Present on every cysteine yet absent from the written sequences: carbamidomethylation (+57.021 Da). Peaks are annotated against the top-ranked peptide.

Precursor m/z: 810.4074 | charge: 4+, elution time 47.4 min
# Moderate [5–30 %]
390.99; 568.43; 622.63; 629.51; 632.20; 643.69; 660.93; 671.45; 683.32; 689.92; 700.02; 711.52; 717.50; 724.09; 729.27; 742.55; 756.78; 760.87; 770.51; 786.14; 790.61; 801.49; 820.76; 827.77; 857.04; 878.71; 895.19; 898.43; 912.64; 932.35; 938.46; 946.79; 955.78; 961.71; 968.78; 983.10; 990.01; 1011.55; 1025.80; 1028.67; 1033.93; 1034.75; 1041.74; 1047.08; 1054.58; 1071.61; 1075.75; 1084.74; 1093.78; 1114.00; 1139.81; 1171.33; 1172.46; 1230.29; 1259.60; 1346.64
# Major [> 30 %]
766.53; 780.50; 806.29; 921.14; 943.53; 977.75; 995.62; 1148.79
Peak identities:
568.43  y5
683.32  y6
780.50  y7
943.53  y8
1071.61  y9
1259.60  y11
1346.64  y12
827.77  y15^2
921.14  y16^2
977.75  y17^2
1114.00  y19^2
1171.33  y20^2
857.04  y22^3
961.71  y25^3
671.45  b7
770.51  b8
898.43  b9
700.02  b13^2
878.71  b16^2
1084.74  b20^2
1148.79  b21^2
766.53  b21^3
1230.29  b22^2
1075.75  b20-H2O^2
689.92  y18^3 or b19^3
742.55  y13^2 or a8
995.62  y26^3 or b10-NH3
1033.93  y18^2 or b19^2
1172.46  y10 or b11
806.29  parent-H2O^4
Proposed peptides:
1. VGVTAKDVKNCIIWGNHSSTQYPDVNHAK, 0.99
Modifications: only the fixed ones
Calculated mass: 3237.5989 Da
Precursor mass error: +0.5 ppm
Share of listed intensity explained: 61%
Backbone bonds with an ion: 16 of 28
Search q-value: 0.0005
Source protein: Malate dehydrogenase (MDH1, A0A6J0UFW8)
Residues: 171-199
Order taken from the database: V1-T4, A5-D7, C11-I12, G15-N16, S19-T20, V25-K29

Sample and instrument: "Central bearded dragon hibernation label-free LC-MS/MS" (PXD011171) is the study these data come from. This sample is of Pogona vitticeps origin. The protease used was trypsin. The data come from Orbitrap Fusion Lumos. Fragment m/z values are accurate only to about 0.5.